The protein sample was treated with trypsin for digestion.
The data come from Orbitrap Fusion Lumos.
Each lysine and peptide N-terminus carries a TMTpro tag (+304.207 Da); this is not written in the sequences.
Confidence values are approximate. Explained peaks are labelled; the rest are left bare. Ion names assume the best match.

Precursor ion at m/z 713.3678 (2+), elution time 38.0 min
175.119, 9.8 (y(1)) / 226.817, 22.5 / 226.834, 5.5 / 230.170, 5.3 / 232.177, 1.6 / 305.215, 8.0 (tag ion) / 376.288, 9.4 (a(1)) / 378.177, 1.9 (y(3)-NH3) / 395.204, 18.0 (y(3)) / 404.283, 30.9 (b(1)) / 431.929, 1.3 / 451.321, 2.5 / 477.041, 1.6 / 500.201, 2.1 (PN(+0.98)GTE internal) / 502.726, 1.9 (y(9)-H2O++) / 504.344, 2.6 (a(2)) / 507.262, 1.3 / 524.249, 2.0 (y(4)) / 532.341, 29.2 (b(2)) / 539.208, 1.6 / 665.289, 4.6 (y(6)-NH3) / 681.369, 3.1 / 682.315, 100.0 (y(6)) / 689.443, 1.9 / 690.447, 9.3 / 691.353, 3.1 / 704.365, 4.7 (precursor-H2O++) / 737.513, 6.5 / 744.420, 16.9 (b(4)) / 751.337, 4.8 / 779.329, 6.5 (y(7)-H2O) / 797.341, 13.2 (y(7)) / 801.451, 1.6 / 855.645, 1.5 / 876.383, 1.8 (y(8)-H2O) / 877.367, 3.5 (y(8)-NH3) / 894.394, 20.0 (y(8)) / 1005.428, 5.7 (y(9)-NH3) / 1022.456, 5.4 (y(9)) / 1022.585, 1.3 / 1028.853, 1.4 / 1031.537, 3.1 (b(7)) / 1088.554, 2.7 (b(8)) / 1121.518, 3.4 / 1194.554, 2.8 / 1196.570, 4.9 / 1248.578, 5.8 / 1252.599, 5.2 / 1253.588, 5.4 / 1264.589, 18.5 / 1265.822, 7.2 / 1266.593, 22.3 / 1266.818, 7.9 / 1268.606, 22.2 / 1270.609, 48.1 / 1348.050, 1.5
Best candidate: VQPN(+0.98)GTEGYR - 99%
Modifications: deamidation on N4
Calculated mass: 1424.7220 Da
Intensity explained: 57%
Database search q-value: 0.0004
Measured neutral mass: 1424.721 Da
Order taken from the database: G5-T6